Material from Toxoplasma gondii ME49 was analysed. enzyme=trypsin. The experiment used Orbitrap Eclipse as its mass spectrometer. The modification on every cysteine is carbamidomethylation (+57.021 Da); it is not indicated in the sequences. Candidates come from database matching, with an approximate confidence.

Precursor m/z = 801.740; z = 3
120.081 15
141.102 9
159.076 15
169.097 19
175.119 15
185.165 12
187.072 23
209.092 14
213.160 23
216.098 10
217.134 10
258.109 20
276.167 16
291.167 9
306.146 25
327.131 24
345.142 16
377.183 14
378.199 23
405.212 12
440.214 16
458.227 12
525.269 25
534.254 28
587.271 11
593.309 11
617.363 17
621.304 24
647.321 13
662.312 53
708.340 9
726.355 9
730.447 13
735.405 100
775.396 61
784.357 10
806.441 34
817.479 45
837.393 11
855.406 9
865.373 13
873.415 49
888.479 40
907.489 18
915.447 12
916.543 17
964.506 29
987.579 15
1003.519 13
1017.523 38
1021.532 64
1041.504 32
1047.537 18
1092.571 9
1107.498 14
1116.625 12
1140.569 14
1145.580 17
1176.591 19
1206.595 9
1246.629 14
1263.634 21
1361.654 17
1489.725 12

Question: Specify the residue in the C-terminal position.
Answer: K, lysine.

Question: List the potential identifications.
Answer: EPPAPFSFPAVGGGAGGTAPLFSSGK, 0.99

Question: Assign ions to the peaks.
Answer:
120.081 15 immonium F
141.102 9 internal PA-CO
159.076 15 internal GT
169.097 19 internal PA
175.119 15 unknown
185.165 12 unknown
187.072 23 unknown
209.092 14 b2-H2O
213.160 23 unknown
216.098 10 internal GGT
217.134 10 unknown
258.109 20 unknown
276.167 16 unknown
291.167 9 y3
306.146 25 b3-H2O
327.131 24 unknown
345.142 16 unknown
377.183 14 b4-H2O
378.199 23 y4
405.212 12 unknown
440.214 16 unknown
458.227 12 unknown
525.269 25 y5
534.254 28 unknown
587.271 11 unknown
593.309 11 unknown
617.363 17 unknown
621.304 24 b6-H2O
647.321 13 internal PAPFSF
662.312 53 unknown
708.340 9 b7-H2O
726.355 9 unknown
730.447 13 unknown
735.405 100 y7
775.396 61 unknown
784.357 10 unknown
806.441 34 y8
817.479 45 unknown
837.393 11 unknown
855.406 9 b8-H2O
865.373 13 unknown
873.415 49 b8
888.479 40 unknown
907.489 18 y9
915.447 12 unknown
916.543 17 unknown
964.506 29 y10
987.579 15 unknown
1003.519 13 y11-H2O
1017.523 38 unknown
1021.532 64 y11
1041.504 32 b10
1047.537 18 unknown
1092.571 9 y12
1107.498 14 unknown
1116.625 12 unknown
1140.569 14 b11
1145.580 17 unknown
1176.591 19 unknown
1206.595 9 unknown
1246.629 14 unknown
1263.634 21 y15
1361.654 17 unknown
1489.725 12 unknown
Probable co-eluting peptide: VLVPVAHDSEEIEAVSIIDTLR [z=3] - y1 = 175.119; b2 = 213.160; y5 = 617.363; y6 = 730.447; y7 = 817.479; y8 = 916.543; y9 = 987.579; y10 = 1116.625; b11 = 1176.591